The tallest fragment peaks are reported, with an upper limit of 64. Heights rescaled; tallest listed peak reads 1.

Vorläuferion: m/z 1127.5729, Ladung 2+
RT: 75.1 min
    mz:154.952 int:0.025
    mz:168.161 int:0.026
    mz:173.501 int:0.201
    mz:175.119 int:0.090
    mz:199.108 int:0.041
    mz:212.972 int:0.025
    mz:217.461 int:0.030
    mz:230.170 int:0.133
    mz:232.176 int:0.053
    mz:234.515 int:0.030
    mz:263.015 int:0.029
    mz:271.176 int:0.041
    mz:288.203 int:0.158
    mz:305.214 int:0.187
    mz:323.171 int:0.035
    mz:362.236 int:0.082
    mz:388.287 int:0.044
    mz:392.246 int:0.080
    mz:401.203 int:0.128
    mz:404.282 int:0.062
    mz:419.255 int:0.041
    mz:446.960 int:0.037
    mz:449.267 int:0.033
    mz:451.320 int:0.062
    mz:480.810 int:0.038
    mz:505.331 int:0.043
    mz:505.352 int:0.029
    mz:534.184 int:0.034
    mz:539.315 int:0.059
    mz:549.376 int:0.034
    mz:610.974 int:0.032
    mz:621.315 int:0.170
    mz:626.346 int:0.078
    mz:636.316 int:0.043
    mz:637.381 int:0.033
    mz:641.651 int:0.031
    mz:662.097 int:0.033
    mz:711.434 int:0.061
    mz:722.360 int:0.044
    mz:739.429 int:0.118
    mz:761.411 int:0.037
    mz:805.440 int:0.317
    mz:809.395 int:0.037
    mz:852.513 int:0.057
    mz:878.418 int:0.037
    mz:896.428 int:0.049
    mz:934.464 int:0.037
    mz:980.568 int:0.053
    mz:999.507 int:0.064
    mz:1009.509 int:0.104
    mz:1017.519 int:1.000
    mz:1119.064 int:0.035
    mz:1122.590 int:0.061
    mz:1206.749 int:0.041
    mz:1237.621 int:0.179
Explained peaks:
* 175.119 = y1
* 271.176 = y2-NH3
* 288.203 = y2
* 305.214 = tag ion
* 362.236 = b1
* 449.267 = b2
* 621.315 = b4
* 722.360 = b5
* 805.440 = y7
* 809.395 = b6
* 878.418 = b7-H2O
* 896.428 = b7
* 999.507 = y9-H2O
* 1009.509 = b8
* 1017.519 = y9
* 1119.064 = parent-NH3²⁺
* 1122.590 = b9
* 1237.621 = b10
Proposed peptide: [+304.2071]-GSGDTSSLIDPDTSLSELR (very high)
PTMs: a TMTpro tag on the N-terminus
Chemical formula: C87[13C]7H157N23[15N]2O38
Theoretical neutral mass: 2253.1297 Da
Matched intensity: 58%
Protein: Leucine-rich repeat flightless-interacting protein 2 (Lrrfip2, Q4V7E8)
Protein positions: 132-150
Protein's organism: Rattus norvegicus
Stretches of unproven order: G3-D4, P11-D12, T13-E17

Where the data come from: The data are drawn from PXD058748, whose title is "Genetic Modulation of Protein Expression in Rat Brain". Sample origin: Rattus norvegicus. Cleavage enzyme: trypsin. Note that the data were acquired on Orbitrap Fusion with HCD fragmentation.